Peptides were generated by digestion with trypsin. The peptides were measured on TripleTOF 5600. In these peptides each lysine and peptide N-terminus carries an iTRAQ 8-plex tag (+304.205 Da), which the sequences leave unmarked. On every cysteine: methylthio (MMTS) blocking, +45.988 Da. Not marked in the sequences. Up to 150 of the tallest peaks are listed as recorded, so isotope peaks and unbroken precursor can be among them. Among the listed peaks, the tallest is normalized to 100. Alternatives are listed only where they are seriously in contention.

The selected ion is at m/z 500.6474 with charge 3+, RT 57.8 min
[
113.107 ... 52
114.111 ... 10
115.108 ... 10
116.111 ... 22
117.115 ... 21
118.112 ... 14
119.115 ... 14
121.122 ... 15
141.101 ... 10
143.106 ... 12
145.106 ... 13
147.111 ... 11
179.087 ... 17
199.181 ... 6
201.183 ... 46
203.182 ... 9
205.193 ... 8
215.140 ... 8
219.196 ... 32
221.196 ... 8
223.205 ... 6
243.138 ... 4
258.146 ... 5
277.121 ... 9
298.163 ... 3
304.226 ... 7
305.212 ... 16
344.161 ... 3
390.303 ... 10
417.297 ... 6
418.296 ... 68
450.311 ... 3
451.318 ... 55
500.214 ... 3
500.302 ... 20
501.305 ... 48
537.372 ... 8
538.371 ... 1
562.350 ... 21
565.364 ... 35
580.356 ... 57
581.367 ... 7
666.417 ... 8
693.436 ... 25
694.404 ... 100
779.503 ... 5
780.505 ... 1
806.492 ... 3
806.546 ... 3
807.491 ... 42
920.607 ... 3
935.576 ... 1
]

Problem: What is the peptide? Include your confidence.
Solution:
- IFEILEK (0.85)
- LFELLEK (0.15)
These differ only by I and L, which have the same mass.

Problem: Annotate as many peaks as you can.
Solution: {"451.318": "y1 +K", "580.356": "y2 +E", "935.576": "y5 +EIL", "418.296": "b1 +I", "565.364": "b2 +F", "694.404": "b3 +E", "807.491": "b4 +I", "562.350": "y2-H2O", "390.303": "a1", "537.372": "a2", "666.417": "a3", "305.212": "cleaved tag", "113.107": "reporter ion", "114.111": "reporter ion", "115.108": "reporter ion", "116.111": "reporter ion", "117.115": "reporter ion", "118.112": "reporter ion", "119.115": "reporter ion", "121.122": "reporter ion", "538.371": "a2 isotope"}

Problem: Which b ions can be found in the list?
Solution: b1, b2, b3 and b4.

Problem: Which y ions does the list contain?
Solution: y1, y2 and y5.

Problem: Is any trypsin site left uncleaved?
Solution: No missed cleavages.

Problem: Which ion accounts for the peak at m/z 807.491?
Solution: It is b4 at m/z 807.491: the first 4 residues (IFEI), charge 1+.